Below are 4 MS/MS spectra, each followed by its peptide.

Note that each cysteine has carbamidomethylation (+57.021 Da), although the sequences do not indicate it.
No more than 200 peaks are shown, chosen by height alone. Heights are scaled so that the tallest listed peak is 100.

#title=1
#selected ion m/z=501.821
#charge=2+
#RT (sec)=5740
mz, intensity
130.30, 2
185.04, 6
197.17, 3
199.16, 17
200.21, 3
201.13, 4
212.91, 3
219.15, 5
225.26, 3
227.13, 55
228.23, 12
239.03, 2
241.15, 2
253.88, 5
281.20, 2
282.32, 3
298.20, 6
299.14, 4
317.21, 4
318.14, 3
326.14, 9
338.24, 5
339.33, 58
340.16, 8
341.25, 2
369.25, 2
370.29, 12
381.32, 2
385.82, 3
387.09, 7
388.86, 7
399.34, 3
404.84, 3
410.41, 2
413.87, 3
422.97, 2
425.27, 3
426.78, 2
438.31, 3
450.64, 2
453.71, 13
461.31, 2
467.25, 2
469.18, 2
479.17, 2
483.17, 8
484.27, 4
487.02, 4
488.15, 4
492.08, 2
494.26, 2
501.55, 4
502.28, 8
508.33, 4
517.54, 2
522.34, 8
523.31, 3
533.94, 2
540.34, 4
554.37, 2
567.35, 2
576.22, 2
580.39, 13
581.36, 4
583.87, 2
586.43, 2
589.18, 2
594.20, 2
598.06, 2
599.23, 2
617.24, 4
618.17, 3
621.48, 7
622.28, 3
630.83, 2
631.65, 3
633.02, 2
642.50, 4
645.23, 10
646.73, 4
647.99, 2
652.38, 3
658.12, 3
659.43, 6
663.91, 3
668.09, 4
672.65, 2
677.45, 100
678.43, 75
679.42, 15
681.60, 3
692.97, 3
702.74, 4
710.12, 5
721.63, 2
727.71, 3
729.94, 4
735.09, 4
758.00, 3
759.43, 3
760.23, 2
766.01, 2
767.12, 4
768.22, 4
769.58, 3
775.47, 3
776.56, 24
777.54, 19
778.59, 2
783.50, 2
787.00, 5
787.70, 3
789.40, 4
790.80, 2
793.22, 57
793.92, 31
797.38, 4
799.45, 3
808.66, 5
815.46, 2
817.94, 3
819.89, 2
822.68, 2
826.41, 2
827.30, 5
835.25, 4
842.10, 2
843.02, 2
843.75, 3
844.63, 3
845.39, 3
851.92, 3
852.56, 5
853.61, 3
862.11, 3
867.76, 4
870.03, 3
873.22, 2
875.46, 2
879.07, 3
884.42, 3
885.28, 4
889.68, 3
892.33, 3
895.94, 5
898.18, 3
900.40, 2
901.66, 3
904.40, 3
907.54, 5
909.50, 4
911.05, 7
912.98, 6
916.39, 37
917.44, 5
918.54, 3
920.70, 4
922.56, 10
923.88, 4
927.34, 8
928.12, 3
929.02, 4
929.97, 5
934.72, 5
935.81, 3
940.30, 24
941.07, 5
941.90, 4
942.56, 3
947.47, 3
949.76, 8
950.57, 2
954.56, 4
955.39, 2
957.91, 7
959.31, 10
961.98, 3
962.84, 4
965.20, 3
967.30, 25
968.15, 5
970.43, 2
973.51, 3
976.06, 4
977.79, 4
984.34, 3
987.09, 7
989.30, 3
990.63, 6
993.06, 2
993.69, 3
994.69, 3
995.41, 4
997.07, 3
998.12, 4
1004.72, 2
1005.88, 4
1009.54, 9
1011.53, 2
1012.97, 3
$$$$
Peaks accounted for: y5 580.39, y6 677.45, y6++ 339.33, y7 776.56, b2 227.13, b3 326.14, b6 621.48, a2 199.16, y5 13C 581.36
Top candidate: LLVPPTLLH, near certain
Formula: C49H83N11O11
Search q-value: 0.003
Species: Homo sapiens
Termini: one end was not made by the enzyme
Residues whose order the peaks leave open: P5-T6, L7-H9

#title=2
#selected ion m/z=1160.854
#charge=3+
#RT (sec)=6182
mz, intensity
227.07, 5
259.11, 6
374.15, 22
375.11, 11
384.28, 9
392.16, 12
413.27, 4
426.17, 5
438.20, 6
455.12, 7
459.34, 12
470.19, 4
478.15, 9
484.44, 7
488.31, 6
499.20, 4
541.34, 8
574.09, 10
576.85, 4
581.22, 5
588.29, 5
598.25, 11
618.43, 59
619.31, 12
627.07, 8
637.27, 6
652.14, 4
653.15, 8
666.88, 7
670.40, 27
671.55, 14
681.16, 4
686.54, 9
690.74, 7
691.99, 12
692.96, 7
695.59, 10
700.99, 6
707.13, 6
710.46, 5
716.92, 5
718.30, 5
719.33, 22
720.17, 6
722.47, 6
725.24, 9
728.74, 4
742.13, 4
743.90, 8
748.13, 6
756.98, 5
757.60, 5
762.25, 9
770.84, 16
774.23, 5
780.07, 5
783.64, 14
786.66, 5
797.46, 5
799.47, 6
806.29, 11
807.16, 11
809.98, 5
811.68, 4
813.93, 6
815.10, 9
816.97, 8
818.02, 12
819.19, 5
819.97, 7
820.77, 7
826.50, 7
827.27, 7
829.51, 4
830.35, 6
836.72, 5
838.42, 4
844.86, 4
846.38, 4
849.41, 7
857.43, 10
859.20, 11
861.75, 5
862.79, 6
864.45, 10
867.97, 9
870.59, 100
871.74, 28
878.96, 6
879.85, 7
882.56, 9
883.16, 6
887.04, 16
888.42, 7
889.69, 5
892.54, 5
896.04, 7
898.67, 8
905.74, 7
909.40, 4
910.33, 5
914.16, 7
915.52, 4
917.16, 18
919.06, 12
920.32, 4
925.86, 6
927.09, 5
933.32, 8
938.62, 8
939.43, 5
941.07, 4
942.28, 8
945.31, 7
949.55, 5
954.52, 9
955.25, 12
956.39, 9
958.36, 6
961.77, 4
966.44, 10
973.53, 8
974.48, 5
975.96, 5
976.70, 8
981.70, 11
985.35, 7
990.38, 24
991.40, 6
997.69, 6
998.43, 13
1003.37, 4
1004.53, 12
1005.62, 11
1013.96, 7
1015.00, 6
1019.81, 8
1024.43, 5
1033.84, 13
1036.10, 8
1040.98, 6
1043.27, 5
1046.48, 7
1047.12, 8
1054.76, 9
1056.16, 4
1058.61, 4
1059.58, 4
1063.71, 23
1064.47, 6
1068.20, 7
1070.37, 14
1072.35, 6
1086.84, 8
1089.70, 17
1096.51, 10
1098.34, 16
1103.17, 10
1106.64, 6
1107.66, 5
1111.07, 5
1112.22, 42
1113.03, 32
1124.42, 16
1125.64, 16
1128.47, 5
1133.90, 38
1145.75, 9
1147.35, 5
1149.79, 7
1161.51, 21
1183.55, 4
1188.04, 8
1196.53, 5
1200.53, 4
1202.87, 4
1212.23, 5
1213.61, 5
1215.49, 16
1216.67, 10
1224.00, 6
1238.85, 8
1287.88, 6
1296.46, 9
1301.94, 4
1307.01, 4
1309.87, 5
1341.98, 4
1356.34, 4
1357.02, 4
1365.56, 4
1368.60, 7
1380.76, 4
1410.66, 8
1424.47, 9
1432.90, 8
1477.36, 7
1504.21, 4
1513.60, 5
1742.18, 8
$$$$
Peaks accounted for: y3 392.16, y5 618.43, y6 719.33, y9 1004.53, y11 1215.49, b4 470.19, b5 541.34, b6 670.40, b7++ 384.28, b8 838.42, b10 1024.43, b14++ 770.84, b15++ 806.29, b16++ 870.59, b17++ 919.06, b18++ 954.52, b19++ 990.38, b21++ 1098.34, b22++ 1133.90, y3-H2O 374.15, y5 13C 619.31, b6 13C 671.55, y6 13C 720.17, y11 13C 1216.67
Top candidate: KEPDAEPAEGEEEEAQPAATDAPNGDLTPEM(+15.99)IL, very likely
Formula: C145H226N36O61S
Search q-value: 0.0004
Species: Homo sapiens
Termini: one end was not made by the enzyme
Residues whose order the peaks leave open: K1-D4, E9-G10, T20-D21, P23-N24, G25-L27, P29-E30, M31-L33

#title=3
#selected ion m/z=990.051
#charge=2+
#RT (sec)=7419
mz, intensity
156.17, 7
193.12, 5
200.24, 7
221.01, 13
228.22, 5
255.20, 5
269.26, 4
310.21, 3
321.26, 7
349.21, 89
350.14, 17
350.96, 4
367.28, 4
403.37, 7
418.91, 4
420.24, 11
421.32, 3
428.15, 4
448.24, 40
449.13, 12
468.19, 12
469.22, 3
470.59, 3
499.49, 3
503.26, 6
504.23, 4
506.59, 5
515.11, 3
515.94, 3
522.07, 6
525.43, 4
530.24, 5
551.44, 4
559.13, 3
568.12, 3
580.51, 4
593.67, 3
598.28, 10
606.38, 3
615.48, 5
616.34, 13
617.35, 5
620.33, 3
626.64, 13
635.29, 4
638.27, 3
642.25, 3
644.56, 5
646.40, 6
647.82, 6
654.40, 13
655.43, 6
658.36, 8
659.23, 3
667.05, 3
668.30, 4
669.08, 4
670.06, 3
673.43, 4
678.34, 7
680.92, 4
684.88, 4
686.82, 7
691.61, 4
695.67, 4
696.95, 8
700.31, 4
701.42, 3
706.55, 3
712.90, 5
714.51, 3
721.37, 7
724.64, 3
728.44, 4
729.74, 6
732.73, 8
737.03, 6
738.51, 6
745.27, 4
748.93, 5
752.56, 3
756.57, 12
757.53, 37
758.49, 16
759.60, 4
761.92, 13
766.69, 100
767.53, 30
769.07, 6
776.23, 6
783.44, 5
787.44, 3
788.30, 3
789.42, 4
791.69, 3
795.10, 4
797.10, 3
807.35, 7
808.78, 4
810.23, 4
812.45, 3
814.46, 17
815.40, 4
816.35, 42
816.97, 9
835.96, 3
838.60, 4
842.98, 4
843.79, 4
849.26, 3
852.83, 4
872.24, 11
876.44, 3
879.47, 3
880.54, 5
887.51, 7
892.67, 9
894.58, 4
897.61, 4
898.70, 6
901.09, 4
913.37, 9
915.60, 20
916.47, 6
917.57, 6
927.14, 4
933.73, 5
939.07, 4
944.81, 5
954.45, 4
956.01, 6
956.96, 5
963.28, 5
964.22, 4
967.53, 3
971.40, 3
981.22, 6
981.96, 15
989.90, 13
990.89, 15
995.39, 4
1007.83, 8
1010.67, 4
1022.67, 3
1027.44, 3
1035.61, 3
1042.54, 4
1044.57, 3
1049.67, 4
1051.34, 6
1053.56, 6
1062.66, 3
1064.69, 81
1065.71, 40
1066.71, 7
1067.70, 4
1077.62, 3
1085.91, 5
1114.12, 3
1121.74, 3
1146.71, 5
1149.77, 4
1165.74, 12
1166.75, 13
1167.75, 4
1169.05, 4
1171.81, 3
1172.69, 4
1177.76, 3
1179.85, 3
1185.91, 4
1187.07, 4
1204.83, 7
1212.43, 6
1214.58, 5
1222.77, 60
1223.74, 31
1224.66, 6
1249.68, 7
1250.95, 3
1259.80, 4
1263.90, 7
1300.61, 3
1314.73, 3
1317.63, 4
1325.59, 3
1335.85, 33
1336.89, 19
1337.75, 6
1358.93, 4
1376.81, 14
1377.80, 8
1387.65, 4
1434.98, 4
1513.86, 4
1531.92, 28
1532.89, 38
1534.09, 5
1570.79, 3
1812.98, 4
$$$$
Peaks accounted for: y1 156.17, y2 269.26, y6 654.40, y7 767.53, y9 967.53, y10 1064.69, y11 1165.74, y12 1222.77, y13 1335.85, y14 1434.98, y15 1531.92, y15++ 766.69, y16++ 816.35, b2 221.01, b3 349.21, b4 448.24, b7 757.53, b8 814.46, b9 915.60, b9-H2O 897.61, a2 193.12, a3 321.26, a4 420.24, a6 616.34, b3 13C 350.14, b4 13C 449.13, y6 13C 655.43, b7 13C 758.49, b8 13C 815.40, b9 13C 916.47, y10 13C 1065.71, y12 13C 1223.74, y13 13C 1336.89
Top candidate: GYQVPVLGTPSLLGQSLLH, near certain
Formula: C91H147N23O26
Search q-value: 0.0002
Species: Homo sapiens
Termini: one end was not made by the enzyme
Residues whose order the peaks leave open: G1-Y2, S11-L12, G14-L17

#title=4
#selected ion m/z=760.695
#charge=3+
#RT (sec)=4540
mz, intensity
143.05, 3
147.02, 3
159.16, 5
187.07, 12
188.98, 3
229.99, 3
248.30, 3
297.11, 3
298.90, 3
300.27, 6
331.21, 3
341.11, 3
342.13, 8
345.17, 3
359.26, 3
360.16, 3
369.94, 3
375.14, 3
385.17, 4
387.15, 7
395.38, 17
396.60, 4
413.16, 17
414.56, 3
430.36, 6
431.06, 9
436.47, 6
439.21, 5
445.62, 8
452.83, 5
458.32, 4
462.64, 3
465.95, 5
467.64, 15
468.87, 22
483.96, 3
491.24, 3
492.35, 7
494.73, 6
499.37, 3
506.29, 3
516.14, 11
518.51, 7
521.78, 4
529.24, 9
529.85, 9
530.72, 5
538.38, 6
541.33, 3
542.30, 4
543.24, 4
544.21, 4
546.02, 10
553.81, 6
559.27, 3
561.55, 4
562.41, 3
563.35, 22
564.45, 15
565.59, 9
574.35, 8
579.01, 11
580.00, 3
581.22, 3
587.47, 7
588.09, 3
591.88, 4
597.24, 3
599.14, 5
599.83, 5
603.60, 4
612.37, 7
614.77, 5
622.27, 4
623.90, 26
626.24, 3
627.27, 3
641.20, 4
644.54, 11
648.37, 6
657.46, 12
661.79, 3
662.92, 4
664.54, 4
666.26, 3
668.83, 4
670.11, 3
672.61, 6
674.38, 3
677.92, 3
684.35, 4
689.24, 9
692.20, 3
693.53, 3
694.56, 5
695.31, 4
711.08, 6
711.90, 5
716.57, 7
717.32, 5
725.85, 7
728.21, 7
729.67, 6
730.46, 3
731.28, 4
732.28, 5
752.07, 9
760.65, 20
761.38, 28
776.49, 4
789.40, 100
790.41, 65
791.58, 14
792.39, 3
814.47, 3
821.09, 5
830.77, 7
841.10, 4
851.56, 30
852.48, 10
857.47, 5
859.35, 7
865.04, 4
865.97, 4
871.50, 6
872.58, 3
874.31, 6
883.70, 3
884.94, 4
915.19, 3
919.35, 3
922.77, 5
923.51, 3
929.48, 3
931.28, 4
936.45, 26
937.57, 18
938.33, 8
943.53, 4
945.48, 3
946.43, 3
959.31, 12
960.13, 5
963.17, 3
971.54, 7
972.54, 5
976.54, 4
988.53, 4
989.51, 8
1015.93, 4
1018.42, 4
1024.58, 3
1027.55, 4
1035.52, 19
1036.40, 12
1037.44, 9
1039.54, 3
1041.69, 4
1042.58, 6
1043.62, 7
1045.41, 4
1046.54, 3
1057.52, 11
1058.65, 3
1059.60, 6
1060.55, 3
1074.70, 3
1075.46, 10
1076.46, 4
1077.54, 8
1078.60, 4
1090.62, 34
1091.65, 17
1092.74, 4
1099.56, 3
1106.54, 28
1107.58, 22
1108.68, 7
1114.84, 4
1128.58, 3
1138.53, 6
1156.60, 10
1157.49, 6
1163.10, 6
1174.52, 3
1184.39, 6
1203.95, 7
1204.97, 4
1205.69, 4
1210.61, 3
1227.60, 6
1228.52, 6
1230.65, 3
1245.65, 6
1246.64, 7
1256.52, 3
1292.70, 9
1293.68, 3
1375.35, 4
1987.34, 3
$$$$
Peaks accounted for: y5 563.35, y7 789.40, y7++ 395.38, y8 936.45, y8++ 468.87, y9 1035.52, y10 1106.54, y10++ 553.81, y11 1205.69, y12 1292.70, b2 187.07, b3 300.27, b4 387.15, b5 516.14, b7 731.28, b9 988.53, b10 1075.46, b11 1174.52, b12 1245.65, y6-H2O 674.38, b10-H2O 1057.52, b10-H2O++ 529.24, b11-H2O 1156.60, b11-H2O++ 579.01, a2 159.16, y7 13C 790.41, y8 13C 937.57, y9 13C 1036.40, b10-H2O 13C 1058.65, b10 13C 1076.46, y10 13C 1107.58, b11-H2O 13C 1157.49, y12 13C 1293.68
Top candidate: SVISEQSEQSVAVM(+15.99)PEPSMTK, near certain
Formula: C94H158N24O37S2
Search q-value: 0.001
Species: Homo sapiens
Termini: one end was not made by the enzyme
Residues whose order the peaks leave open: S1-V2, Q6-S7, E8-Q9, P15-E16, P17-K21

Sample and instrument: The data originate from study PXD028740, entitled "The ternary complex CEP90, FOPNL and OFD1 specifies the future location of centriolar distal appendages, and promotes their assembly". Source species: Homo sapiens. Sample details: strain: HEK293 Flp-In T-REx; material: centrosome-nucleus complexes; extract: streptavidin pull-down (BioID). Enzyme: trypsin. The fragmentation method was CID, and the measurements were made on Orbitrap Fusion. Low-resolution MS/MS; allow 0.5 m/z on fragment masses.